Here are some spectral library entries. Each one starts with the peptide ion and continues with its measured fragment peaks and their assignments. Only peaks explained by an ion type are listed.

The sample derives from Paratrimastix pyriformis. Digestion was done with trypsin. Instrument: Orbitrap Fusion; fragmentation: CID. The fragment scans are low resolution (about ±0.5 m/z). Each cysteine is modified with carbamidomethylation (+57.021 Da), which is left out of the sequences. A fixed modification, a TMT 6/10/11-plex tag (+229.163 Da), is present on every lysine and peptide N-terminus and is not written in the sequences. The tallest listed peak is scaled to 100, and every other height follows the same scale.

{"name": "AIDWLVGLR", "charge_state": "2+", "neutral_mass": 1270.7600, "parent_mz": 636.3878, "mass": [273.4, 301.3, 414.4, 427.2, 428.2, 444.4, 529.2, 627.1, 715.4, 743.4, 744.6, 828.4, 858.5, 927.6, 971.6, 984.7, 1097.6], "rel_int": [2, 10, 10, 4, 1, 3, 98, 9, 8, 100, 9, 20, 14, 20, 9, 11, 5], "annotation": ["a1", "b1", "b2", "y4-NH3", "y4-NH3 13C", "y4", "b3", "precursor-H2O 2+", "b4", "y6", "y6 13C", "b5", "y7", "b6", "y8", "b7", "b8"]}
Chance of being right: 99%

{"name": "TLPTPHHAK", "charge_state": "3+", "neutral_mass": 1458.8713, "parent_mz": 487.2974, "mass": [292.9, 376.3, 377.4, 409.8, 439.0, 444.3, 447.3, 448.2, 481.4, 507.5, 542.9, 584.4, 585.4, 642.4, 643.4, 818.4], "rel_int": [23, 10, 2, 7, 11, 5, 29, 5, 100, 10, 6, 17, 2, 14, 4, 3], "annotation": ["y3 2+", "y1", "y1 13C", "y5 2+", "b6 2+", "b2", "y2", "y2 13C", "precursor-H2O 3+", "b7 2+", "b8 2+", "y3", "y3 13C", "b4", "b4 13C", "y5"]}
Chance of being right: 99%

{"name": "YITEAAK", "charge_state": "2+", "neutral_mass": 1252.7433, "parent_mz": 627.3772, "mass": [365.3, 376.4, 377.3, 393.3, 394.2, 429.3, 447.4, 448.3, 478.3, 506.3, 507.4, 518.4, 519.2, 607.4, 608.4, 618.5, 647.4, 708.4, 718.4, 730.4, 736.5, 748.5, 779.5, 807.5, 861.6, 862.5, 878.6], "rel_int": [21, 32, 2, 73, 4, 3, 32, 3, 16, 57, 4, 58, 4, 25, 2, 40, 27, 6, 5, 3, 49, 100, 3, 35, 72, 2, 27], "annotation": ["a1", "y1", "y1 13C", "b1", "b1 13C", "y2-H2O", "y2", "y2 13C", "a2", "b2", "b2 13C", "y3", "y3 13C", "b3", "b3 13C", "precursor-H2O 2+", "y4", "a4", "b4-H2O", "y5-H2O", "b4", "y5", "a5", "b5", "y6", "y6 13C", "b6"]}
Chance of being right: 99%